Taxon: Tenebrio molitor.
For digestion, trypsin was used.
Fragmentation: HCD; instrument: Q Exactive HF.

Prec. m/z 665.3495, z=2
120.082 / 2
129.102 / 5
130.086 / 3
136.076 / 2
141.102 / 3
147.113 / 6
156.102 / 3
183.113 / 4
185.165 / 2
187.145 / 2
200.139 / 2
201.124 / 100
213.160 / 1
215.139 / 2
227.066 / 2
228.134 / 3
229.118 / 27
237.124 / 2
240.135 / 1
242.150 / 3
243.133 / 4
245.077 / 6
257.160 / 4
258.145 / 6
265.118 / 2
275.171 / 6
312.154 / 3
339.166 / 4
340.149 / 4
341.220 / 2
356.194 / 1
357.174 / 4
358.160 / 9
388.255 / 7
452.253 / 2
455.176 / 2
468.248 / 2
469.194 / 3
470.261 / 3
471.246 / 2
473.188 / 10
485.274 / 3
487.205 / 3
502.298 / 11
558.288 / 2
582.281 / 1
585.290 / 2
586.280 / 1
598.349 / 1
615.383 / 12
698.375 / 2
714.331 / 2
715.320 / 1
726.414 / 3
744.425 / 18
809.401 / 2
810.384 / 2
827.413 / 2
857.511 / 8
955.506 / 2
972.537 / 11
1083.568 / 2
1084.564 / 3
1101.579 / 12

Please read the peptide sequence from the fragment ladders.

The precursor has m/z 665.3495 and charge 2+, which gives a neutral mass of 1328.684 Da.

Reading the y ions from the C-terminus, with water plus a proton (19.018) as the start:
y1 147.113: +128.095 = K
y2 275.171: +128.058 = Q
y3 388.255: +113.084 = L/I
y4 502.298: +114.043 = N
y5 615.383: +113.085 = L/I
y6 744.425: +129.042 = E
y7 857.511: +113.086 = L/I
y8 972.537: +115.026 = D
y9 1101.579: +129.042 = E
Going from the last y ion to the whole peptide (MH+): 228.11 = maybe D + L/I, or E + V, or M + P; order not shown

The b ladder begins at 1.007 (a proton) and is read from the N-terminus:
b2 229.118: +228.111 = maybe D + L/I, or E + V, or M + P; order not shown
b3 358.160: +129.042 = E
b4 473.188: +115.028 = D
b6 715.320: +242.132 = maybe E + L/I, or K + N; order not shown

What the steps support is {228.111}EDLELNLQK; they leave the rest open. Each L may be isoleucine.

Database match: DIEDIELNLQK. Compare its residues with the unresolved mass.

The gap of 228.111 is DI, calculated 228.111.
Peptide mass: 1328.682 Da (calculated).

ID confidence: 99%
Annotation:
m/z 129.10: y_1-H2O
m/z 130.09: y_1-NH3
m/z 147.11: y_1
m/z 200.14: int. LN-CO
m/z 201.12: a_2
m/z 215.14: int. IE-CO
m/z 227.07: int. ED-H2O
m/z 228.13: int. LN
m/z 229.12: b_2
m/z 242.15: int. LQ
m/z 243.13: int. IE
m/z 245.08: int. ED
m/z 257.16: y_2-H2O
m/z 258.15: y_2-NH3
m/z 275.17: y_2
m/z 339.17: int. ELN-H2O
m/z 340.15: b_3-H2O
m/z 341.22: int. LNL
m/z 356.19: int. NLQ
m/z 357.17: int. ELN
m/z 358.16: b_3
m/z 388.26: y_3
m/z 455.18: b_4-H2O
m/z 470.26: int. IELN
m/z 471.25: int. IEDI
m/z 473.19: b_4
m/z 485.27: y_4-NH3
m/z 487.21: int. EDIE
m/z 502.30: y_4
m/z 615.38: y_5
m/z 715.32: b_6
m/z 726.41: y_6-H2O
m/z 744.43: y_6
m/z 810.38: b_7-H2O
m/z 857.51: y_7
m/z 955.51: y_8-NH3
m/z 972.54: y_8
m/z 1083.57: y_9-H2O
m/z 1084.56: y_9-H2O iso1
m/z 1101.58: y_9